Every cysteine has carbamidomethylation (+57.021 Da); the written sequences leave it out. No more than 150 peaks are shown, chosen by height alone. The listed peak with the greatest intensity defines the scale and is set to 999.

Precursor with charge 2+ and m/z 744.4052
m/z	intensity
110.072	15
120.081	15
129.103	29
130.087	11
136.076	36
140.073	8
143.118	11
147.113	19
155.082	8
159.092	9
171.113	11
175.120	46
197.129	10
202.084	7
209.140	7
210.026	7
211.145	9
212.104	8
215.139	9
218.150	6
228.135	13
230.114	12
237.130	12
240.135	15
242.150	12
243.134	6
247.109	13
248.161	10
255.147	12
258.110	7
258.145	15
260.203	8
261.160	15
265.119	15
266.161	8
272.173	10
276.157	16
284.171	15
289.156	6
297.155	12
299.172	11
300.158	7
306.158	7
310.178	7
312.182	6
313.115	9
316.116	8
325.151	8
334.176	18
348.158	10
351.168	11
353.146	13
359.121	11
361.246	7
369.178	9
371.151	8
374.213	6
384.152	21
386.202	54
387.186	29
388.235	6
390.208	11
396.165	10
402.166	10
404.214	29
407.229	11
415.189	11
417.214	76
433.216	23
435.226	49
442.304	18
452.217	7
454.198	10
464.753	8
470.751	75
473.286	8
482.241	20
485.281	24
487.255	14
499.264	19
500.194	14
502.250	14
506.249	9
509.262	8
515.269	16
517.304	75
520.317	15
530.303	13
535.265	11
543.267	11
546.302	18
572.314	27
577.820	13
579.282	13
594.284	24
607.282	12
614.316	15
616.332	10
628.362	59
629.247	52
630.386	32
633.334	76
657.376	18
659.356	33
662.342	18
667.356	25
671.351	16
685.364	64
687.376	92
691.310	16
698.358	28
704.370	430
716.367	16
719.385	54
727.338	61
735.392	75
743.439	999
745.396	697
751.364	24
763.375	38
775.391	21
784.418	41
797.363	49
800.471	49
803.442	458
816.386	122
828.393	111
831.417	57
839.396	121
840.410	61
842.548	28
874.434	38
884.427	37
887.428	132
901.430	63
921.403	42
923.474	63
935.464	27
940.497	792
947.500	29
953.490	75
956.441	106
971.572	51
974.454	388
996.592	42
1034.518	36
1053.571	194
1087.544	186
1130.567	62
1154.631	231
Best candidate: GIYTIHVASLGNSR
Assignment confidence: 99%
PTMs: none
Formula: C65H106N20O20
Calculated monoisotopic mass: 1486.7892 Da
Precursor error: +4.4 ppm
Intensity explained: 36%
Bonds covered: 10 of 13
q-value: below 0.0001
Neutral mass: 1486.796 Da
Matched peaks:
mz,ion
110.07,imm(H)
136.08,imm(Y)
143.12,a2
171.11,b2
175.12,y1
197.13,internal TI-H2O
202.08,internal NS
215.14,internal TI
240.14,internal VAS-H2O
247.11,internal YT-H2O
258.15,internal VAS
265.12,internal YT
334.18,b3
407.23,a4
417.21,b4-H2O
433.22,y4
435.23,b4
470.75,y9 2+
530.30,b5-H2O
546.30,y5
577.82,y11 2+
633.33,y6
657.38,a6
659.36,y12 2+
667.36,b6-H2O
685.36,b6
704.37,y7
735.39,parent-H2O 2+
803.44,y8
923.47,y9-NH3
940.50,y9
1053.57,y10
1154.63,y11

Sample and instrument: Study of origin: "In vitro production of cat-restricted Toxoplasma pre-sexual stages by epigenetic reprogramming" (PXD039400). Species listed for the study: Homo sapiens and Toxoplasma gondii RH. Sample conditions: strain: RH AP2XII-1 mAID / AP2XI-2 mAID; material: infected human foreskin fibroblast cells; genotype: AP2XII-1 and AP2XI-2 conditional double knockdown (auxin-inducible degron); treatment: indole-3-acetic acid (AP2 depletion); time: 48 h; medium: DMEM with 10% fetal bovine serum. Protease: trypsin. Spectra were acquired on Q Exactive HF.